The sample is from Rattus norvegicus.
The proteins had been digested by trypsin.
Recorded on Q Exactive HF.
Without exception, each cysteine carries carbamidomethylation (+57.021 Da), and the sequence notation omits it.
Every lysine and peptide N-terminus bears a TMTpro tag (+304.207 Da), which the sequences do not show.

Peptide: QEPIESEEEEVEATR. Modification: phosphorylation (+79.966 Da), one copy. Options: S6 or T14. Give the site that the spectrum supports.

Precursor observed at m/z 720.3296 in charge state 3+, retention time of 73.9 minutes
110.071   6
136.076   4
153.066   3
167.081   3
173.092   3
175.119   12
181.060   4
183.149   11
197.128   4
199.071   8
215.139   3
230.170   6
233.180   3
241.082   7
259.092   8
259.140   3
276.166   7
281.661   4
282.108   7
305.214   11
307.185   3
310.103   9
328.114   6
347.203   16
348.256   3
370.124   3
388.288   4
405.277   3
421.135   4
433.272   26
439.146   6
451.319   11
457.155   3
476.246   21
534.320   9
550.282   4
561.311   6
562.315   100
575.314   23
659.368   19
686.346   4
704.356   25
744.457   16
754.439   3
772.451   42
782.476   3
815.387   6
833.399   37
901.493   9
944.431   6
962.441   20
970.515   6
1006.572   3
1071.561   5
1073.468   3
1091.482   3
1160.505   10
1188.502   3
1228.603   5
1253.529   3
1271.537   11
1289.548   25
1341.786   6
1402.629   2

y5 at 575.314, y6 at 704.356 and y7 at 833.399 can be explained by S6 but not by T14. The site turns out to be S6: QEPIES(ph)EEEEVEATR.

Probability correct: 0.99
Assignments:
562.315  b2
772.451  b4
833.399  y7
433.272  b1
704.356  y6
1289.548  y11-H3PO4
575.314  y5
476.246  y4
962.441  y8
659.368  b3
347.203  y3
744.457  a4
175.119  y1
305.214  whole tag
1160.505  y10-H3PO4
901.493  b5
534.320  a2
259.092  internal EE
241.082  internal EE-H2O
276.166  y2
944.431  y8-H2O
815.387  y7-H2O
970.515  b6-H3PO4
1228.603  b8-H3PO4
686.346  y6-H2O
754.439  b4-H2O
1073.468  y9-H2O
1091.482  y9
173.092  internal AT
259.140  y2-NH3
405.277  a1
1402.629  y12-H3PO4